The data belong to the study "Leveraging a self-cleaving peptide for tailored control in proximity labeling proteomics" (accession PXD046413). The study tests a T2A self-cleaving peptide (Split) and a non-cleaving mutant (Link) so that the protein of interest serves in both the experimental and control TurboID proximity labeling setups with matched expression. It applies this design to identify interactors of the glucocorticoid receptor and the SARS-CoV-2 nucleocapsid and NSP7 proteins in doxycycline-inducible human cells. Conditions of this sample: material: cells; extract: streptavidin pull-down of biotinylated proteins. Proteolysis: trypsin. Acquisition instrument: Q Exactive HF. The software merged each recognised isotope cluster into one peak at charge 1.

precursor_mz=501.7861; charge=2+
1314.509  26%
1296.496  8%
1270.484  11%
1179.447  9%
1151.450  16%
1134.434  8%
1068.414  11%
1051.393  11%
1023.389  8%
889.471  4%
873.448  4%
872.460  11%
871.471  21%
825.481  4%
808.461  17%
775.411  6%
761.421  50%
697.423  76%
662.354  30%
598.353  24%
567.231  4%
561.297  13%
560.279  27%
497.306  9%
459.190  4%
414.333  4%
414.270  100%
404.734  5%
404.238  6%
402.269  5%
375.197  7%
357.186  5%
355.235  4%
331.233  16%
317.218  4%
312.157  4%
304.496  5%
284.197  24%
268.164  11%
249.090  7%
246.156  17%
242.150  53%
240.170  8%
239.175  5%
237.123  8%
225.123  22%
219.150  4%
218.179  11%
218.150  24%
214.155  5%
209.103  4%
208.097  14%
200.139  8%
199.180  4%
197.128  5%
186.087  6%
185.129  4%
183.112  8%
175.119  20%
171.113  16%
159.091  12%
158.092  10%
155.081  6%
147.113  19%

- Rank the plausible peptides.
  LQVTM[Oxidation]PGIK, probability 0.99

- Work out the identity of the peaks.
  414.27: y4; 697.42: y7-64; 242.15: b2; 761.42: y7; 662.35: y6; 598.35: y6-64; 225.12: b2-17; 871.47: y8-18; 147.11: y1; 872.46: y8-17; 268.16: PGI internal; 497.31: y5-64; 214.16: a2; 317.22: y3; 825.48: y8-64

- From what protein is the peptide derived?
  Neuroblast differentiation-associated protein AHNAK (AHNAK, Q09666), residues 244 to 252.

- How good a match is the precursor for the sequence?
  The m/z calculates to 501.7863, so the error is -0.3 ppm.